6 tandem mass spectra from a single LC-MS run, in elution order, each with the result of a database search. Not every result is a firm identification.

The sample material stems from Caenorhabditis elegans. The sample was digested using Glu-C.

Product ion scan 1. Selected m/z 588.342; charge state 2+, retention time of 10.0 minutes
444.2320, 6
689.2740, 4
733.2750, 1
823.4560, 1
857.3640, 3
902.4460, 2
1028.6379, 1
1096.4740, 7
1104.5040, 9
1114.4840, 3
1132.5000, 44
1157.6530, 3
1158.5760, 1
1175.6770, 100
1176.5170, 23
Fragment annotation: none
Top candidate: none found

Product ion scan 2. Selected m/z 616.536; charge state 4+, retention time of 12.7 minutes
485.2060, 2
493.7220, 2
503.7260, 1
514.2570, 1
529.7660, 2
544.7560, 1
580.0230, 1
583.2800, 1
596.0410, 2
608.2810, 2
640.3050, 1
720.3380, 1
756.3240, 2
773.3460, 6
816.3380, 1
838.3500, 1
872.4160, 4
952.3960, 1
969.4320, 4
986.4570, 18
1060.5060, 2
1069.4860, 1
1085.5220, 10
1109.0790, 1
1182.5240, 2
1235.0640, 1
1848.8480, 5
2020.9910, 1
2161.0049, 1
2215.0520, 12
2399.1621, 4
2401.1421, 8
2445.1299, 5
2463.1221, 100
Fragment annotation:
y10++	640.31
y18	2020.99
y20	2215.05
Top candidate: TM(ox)GHSGDRLAAAFNVSRREQDE (toss-up, 55%)

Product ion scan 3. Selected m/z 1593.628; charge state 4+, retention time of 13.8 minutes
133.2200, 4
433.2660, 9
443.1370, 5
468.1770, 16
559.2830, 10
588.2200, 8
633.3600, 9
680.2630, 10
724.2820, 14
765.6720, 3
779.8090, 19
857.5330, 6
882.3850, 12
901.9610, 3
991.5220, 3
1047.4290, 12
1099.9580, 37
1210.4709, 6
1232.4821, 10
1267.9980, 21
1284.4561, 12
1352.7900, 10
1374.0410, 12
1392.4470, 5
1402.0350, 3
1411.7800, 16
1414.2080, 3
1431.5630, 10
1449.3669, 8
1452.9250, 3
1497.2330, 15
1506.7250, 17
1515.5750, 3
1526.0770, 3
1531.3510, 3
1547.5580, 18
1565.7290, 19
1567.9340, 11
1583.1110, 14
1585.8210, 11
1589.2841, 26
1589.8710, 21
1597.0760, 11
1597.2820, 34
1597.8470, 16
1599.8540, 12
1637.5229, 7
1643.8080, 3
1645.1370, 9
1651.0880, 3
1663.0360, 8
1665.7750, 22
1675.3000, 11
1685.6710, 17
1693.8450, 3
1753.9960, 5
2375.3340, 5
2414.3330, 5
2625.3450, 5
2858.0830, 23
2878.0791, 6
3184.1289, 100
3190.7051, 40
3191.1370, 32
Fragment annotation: none
Top candidate: unknown

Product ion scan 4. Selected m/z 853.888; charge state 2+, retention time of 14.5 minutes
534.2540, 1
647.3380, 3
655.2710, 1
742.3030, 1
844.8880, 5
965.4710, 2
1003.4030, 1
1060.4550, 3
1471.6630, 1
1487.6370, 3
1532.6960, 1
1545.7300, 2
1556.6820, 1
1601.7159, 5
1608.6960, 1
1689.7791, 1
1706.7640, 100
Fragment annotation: none
Top candidate: no confident match

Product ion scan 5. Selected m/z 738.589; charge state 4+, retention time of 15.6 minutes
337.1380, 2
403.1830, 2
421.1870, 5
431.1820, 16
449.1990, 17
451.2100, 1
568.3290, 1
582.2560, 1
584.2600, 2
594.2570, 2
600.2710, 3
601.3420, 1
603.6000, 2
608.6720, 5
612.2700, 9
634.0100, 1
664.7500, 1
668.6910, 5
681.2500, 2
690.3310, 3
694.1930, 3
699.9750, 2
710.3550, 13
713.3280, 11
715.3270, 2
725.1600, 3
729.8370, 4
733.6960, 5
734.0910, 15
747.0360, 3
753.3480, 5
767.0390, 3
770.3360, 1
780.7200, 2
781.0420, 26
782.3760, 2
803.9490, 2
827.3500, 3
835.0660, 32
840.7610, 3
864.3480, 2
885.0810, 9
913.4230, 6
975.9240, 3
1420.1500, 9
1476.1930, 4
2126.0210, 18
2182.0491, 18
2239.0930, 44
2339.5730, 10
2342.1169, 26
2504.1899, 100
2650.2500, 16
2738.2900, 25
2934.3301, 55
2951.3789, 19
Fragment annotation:
y20	2182.05
y21	2239.09
y21+++	747.04
y22+++	780.72
y23+++	835.07
y24	2650.25
b4	449.20
b5	612.27
b6	713.33
b7	770.34
b8	827.35
b5-H2O	594.26
p-H2O++++	734.09
p++	1476.19
p	2951.38
Top candidate: (ac)-ATSFYTGGGEDGDGFNPRVHARIAERE (toss-up, 60%)

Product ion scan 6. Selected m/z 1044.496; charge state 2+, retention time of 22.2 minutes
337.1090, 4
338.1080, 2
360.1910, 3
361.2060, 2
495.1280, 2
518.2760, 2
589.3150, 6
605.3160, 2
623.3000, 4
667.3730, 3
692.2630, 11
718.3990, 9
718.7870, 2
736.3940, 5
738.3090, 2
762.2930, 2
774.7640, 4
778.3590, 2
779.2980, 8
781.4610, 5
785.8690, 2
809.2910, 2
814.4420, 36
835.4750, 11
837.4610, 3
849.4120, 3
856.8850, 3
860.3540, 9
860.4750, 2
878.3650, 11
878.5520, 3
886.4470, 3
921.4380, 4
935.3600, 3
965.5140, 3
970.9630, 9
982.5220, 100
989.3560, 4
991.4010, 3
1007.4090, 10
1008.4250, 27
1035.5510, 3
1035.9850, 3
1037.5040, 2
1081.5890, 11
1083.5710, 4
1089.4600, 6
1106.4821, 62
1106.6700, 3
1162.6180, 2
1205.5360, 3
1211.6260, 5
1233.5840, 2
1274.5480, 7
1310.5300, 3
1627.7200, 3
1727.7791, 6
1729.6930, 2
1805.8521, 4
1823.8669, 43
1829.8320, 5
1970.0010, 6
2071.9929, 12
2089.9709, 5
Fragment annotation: none
Top candidate: unknown